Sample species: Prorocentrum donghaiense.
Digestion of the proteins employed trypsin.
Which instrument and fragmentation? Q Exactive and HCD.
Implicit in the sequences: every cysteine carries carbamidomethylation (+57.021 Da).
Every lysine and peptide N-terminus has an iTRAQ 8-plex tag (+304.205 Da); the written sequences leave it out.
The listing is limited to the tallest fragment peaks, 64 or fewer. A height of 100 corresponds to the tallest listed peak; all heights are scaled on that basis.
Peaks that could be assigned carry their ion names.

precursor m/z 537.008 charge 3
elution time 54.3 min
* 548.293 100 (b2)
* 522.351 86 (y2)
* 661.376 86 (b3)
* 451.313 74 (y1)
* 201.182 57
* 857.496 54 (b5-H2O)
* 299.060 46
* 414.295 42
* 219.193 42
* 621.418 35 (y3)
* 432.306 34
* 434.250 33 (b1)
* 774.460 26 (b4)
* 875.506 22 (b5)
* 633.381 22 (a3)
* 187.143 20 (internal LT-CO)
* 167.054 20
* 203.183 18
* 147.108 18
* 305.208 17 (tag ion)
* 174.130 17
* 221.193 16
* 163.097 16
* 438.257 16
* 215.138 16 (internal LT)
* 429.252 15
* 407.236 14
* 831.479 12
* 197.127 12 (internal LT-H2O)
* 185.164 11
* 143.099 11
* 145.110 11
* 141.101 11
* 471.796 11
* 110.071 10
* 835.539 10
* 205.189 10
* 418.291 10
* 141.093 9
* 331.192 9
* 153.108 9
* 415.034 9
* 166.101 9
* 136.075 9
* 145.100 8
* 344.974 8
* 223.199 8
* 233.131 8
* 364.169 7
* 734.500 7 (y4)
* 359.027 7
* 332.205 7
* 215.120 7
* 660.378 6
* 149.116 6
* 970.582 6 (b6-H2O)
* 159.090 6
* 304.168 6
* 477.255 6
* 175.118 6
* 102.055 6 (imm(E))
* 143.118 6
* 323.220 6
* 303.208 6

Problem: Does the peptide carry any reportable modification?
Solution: No reportable modification.

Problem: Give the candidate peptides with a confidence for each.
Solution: ENLLTLVAK (0.99)

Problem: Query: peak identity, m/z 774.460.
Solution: The ion at m/z 774.460 is b4, corresponding to the first 4 residues (ENLL), charge 1+.

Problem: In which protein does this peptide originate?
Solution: Flavodoxin-like domain-containing protein (PCOR1329_LOCUS27007, A0ABN9S7V0, Prorocentrum cordatum), residues 112 to 120.

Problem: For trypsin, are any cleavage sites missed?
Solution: Missed cleavages: none.